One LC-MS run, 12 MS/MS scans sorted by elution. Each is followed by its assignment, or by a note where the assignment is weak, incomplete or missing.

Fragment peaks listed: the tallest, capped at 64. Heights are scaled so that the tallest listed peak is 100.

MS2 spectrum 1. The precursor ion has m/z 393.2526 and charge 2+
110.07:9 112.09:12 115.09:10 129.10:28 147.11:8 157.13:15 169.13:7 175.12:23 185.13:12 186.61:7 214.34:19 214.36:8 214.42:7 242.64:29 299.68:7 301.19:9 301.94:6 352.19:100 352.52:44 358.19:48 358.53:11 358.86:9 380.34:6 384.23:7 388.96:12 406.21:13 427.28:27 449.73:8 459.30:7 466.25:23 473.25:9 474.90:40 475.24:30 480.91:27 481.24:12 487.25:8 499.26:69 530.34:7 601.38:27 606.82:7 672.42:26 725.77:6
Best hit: LAAAGRVK
Est. probability: 0.90
Calculated mass: 784.4919 Da | Intensity explained: 20% | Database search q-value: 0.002
Fragment annotation: 112.09 [Imm-R-NH3], 129.10 [y_1-H2O], 147.11 [y_1], 157.13 [a_2], 185.13 [b_2], 301.19 [y_6(2+)], 384.23 [b_5], 459.30 [y_4], 530.34 [y_5], 601.38 [y_6], 672.42 [y_7]

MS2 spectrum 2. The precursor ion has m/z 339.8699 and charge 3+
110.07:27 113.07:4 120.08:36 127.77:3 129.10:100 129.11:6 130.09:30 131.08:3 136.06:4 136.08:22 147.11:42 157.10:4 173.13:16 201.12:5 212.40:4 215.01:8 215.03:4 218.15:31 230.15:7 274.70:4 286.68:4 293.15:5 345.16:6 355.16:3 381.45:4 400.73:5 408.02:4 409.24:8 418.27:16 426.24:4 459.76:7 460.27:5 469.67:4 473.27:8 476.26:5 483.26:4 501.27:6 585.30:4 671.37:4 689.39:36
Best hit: VTKDGVTVAK
Est. probability: 0.95
Calculated mass: 1016.5866 Da | Intensity explained: 66% | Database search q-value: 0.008
Fragment annotation: 129.10 [y_1-H2O], 130.09 [y_1-NH3], 147.11 [y_1], 157.10 [int. GV], 173.13 [a_2], 201.12 [b_2], 218.15 [y_2], 230.15 [int. TK], 400.73 [b_8(2+)], 409.24 [y_8(2+)], 418.27 [y_4], 426.24 [b_4-H2O], 459.76 [y_9(2+)], 473.27 [a_5], 483.26 [b_5-H2O], 501.27 [b_5], 671.37 [y_7-H2O], 689.39 [y_7]

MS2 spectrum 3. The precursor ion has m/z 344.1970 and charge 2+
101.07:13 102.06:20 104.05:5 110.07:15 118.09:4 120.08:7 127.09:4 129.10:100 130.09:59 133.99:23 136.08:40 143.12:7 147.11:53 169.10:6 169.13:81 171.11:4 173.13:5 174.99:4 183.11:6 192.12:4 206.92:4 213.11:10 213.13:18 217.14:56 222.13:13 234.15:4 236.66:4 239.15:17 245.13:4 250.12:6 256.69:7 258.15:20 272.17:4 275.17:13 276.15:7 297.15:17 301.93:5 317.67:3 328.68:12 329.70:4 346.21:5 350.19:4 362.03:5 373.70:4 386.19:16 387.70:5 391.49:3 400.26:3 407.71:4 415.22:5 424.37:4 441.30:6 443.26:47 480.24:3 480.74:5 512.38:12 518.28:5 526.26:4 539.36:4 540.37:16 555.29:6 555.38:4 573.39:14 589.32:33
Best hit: unknown

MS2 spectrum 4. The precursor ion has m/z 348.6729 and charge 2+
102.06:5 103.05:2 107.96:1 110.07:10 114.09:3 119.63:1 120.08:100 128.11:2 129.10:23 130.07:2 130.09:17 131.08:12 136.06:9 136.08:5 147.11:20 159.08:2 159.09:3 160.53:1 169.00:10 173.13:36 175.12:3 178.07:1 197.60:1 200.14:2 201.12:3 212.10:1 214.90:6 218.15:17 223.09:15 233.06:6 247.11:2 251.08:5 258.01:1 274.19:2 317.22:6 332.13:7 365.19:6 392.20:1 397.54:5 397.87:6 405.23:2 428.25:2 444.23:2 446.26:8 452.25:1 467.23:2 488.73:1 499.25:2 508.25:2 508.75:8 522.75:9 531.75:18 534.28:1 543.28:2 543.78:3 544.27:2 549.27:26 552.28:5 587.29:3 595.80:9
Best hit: unassigned

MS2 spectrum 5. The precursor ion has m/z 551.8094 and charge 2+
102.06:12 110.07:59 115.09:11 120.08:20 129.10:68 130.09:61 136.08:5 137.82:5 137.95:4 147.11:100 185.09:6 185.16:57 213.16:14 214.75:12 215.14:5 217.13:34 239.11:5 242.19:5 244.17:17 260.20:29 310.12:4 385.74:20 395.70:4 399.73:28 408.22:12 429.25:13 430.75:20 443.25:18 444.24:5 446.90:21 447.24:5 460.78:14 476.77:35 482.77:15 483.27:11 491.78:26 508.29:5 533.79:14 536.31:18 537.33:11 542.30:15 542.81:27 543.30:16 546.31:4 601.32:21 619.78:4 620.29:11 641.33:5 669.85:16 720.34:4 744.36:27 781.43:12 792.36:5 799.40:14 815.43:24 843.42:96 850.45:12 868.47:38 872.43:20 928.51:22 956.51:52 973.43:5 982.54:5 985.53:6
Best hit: unidentified

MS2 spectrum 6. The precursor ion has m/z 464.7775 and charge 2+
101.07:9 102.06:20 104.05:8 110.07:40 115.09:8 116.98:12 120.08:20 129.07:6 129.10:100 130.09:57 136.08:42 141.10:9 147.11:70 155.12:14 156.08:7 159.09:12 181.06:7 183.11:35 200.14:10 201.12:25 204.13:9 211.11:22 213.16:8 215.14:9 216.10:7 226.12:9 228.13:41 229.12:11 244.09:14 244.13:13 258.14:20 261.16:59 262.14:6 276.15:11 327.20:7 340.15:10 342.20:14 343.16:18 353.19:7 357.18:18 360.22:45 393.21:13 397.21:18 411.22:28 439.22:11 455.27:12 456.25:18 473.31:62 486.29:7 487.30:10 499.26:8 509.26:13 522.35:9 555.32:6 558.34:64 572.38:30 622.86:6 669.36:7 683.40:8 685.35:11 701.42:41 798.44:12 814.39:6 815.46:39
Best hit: LNEVIVNK
Est. probability: 0.99
Calculated mass: 927.5389 Da | Intensity explained: 61% | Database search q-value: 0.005
Fragment annotation: 102.06 [Imm-E], 129.10 [y_1-H2O], 130.09 [y_1-NH3], 147.11 [y_1], 200.14 [a_2], 201.12 [int. EV-CO], 211.11 [b_2-NH3], 213.16 [int. VI], 216.10 [int. NE-CO], 228.13 [b_2], 229.12 [int. EV], 244.09 [int. NE], 244.13 [y_2-NH3], 261.16 [y_2], 327.20 [int. IVN], 340.15 [b_3-NH3], 342.20 [int. EVI], 343.16 [int. NEV], 357.18 [b_3], 360.22 [y_3], 439.22 [b_4-NH3], 456.25 [b_4], 473.31 [y_4], 572.38 [y_5], 683.40 [y_6-H2O], 701.42 [y_6], 798.44 [y_7-NH3], 815.46 [y_7]

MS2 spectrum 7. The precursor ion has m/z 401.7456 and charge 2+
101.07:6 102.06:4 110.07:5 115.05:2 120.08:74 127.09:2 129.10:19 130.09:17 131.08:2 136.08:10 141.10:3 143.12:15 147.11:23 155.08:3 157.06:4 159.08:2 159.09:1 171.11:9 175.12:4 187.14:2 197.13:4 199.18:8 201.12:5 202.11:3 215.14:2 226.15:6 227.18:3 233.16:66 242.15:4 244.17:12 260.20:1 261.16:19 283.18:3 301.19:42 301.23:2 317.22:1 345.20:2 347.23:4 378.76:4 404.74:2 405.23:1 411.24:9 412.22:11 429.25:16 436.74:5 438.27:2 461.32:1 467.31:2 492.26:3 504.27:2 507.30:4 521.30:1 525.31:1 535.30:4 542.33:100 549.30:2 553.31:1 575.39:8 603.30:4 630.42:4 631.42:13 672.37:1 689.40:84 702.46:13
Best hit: LFLQGPK
Est. probability: 0.95
Calculated mass: 801.4749 Da | Intensity explained: 75% | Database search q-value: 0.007
Fragment annotation: 101.07 [Imm-Q], 120.08 [Imm-F], 127.09 [int. GP-CO], 129.10 [y_1-H2O], 130.09 [y_1-NH3], 147.11 [y_1], 155.08 [int. GP], 226.15 [y_2-H2O], 233.16 [a_2], 242.15 [int. LQ], 244.17 [y_2], 261.16 [b_2], 283.18 [y_3-H2O], 301.19 [y_3], 345.20 [y_6(2+)], 411.24 [y_4-H2O], 412.22 [y_4-NH3], 429.25 [y_4], 525.31 [y_5-NH3], 542.33 [y_5], 672.37 [y_6-NH3], 689.40 [y_6]

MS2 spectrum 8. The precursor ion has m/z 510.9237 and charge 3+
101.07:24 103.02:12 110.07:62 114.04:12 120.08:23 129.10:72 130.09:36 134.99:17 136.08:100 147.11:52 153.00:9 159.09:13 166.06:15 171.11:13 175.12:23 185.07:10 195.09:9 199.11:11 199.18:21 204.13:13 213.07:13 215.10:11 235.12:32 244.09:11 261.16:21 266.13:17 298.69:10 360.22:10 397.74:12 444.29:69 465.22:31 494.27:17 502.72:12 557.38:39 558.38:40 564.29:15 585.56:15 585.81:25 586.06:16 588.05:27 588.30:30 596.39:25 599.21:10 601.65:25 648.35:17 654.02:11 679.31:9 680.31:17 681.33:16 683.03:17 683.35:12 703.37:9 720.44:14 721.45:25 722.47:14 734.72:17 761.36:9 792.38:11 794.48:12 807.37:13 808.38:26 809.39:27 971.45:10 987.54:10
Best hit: QMFHIITGPNMGGK
Est. probability: 0.30
Fragment annotation: 101.07 [a_1], 110.07 [Imm-H], 120.08 [Imm-F], 129.10 [y_1-H2O], 130.09 [y_1-NH3], 147.11 [y_1], 204.13 [y_2], 261.16 [y_3], 494.27 [y_10(2+)], 761.36 [y_8], 987.54 [y_10]

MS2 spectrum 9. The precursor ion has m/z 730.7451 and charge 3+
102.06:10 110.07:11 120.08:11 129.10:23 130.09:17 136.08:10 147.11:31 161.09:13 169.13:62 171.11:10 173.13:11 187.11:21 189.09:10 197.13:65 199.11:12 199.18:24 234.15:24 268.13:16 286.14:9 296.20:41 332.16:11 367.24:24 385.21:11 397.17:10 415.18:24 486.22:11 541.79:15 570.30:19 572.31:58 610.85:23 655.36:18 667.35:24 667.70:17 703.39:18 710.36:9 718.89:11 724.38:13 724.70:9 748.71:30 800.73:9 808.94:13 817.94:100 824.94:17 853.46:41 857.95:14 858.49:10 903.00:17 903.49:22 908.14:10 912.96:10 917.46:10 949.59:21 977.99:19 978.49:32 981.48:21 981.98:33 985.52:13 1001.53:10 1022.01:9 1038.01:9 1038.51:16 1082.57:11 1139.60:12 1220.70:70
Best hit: unassigned

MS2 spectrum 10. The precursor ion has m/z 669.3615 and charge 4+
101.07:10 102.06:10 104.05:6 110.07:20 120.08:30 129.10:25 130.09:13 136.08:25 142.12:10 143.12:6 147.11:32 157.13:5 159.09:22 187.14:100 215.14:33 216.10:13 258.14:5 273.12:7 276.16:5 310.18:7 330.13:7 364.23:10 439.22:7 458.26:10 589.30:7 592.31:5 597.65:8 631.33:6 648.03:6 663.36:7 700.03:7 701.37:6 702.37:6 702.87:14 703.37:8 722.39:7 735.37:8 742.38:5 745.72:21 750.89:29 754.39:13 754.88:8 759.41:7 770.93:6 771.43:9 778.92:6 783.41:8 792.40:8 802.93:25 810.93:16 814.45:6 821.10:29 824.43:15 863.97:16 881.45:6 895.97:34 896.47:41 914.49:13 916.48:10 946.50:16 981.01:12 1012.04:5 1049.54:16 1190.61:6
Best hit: unknown

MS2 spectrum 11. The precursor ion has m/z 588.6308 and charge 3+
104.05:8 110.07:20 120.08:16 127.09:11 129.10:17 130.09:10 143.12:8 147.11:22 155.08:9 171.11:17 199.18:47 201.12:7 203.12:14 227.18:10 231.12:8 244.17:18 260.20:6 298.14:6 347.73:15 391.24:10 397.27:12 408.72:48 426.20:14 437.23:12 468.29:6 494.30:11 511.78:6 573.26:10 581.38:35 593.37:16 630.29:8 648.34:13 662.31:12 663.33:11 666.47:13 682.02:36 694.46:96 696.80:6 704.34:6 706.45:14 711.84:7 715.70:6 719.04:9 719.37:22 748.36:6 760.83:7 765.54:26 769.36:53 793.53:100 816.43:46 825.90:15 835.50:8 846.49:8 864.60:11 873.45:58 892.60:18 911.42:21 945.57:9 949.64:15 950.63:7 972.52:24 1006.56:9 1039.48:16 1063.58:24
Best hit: no reliable match
Part of the spectrum fits: RPTILLVVGPAEQFPK, 3+, precursor 589.02. Ions: 147.11 [y_1], 244.17 [y_2], 391.24 [y_3], 468.29 [b_4], 581.38 [b_5], 648.34 [y_5], 694.46 [b_6], 719.37 [y_6], 793.53 [b_7], 816.43 [y_7], 873.45 [y_8], 892.60 [b_8], 972.52 [y_9]

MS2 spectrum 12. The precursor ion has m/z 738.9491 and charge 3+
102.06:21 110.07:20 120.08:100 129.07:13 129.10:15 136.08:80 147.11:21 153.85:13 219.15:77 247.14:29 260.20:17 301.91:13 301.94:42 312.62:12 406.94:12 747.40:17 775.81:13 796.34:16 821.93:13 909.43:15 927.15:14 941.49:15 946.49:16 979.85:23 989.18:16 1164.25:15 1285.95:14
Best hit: unknown

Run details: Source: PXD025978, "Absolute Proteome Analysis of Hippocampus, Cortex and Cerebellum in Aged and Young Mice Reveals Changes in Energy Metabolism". The sample originates from Mus musculus. Sample conditions: strain: C57BL/10J; extract: SDS lysate, MED FASP LysC and trypsin digest. Protein digestion was performed with trypsin. Spectra were acquired by HCD fragmentation; the instrument was Q Exactive HF.